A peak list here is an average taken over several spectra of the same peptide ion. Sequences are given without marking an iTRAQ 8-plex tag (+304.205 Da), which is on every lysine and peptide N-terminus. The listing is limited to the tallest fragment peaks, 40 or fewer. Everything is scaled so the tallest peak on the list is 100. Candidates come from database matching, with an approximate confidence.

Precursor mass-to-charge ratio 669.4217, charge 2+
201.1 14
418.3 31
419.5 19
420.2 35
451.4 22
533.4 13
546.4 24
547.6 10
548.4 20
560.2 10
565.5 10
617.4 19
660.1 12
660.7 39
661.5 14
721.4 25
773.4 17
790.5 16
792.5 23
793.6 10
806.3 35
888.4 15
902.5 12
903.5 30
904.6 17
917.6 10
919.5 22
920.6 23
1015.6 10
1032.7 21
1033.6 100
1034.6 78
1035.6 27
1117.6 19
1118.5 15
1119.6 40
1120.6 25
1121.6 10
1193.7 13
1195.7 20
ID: LQAGVNK (98%)
Modifications: only the fixed ones
Formula: C45[13C]14H104N16[15N]2O16
Calculated mass: 1336.8288 Da
Explained intensity: 34%
Peak labels:
201.1 14 n/a
418.3 31 b1
419.5 19 n/a
420.2 35 n/a
451.4 22 y1
533.4 13 n/a
546.4 24 b2
547.6 10 n/a
548.4 20 y2-NH3
560.2 10 n/a
565.5 10 n/a
617.4 19 b3
660.1 12 n/a
660.7 39 prec-H2O²⁺
661.5 14 n/a
721.4 25 y4
773.4 17 b5
790.5 16 n/a
792.5 23 y5
793.6 10 y5+i
806.3 35 n/a
888.4 15 n/a
902.5 12 y6-H2O
903.5 30 y6-NH3
904.6 17 y6-NH3+i
917.6 10 n/a
919.5 22 n/a
920.6 23 y6
1015.6 10 n/a
1032.7 21 n/a
1033.6 100 n/a
1034.6 78 n/a
1035.6 27 n/a
1117.6 19 n/a
1118.5 15 n/a
1119.6 40 n/a
1120.6 25 n/a
1121.6 10 n/a
1193.7 13 n/a
1195.7 20 n/a

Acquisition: Sample: Arabidopsis thaliana. Fragmented by CID. The fragment scans are low resolution (about ±0.5 m/z).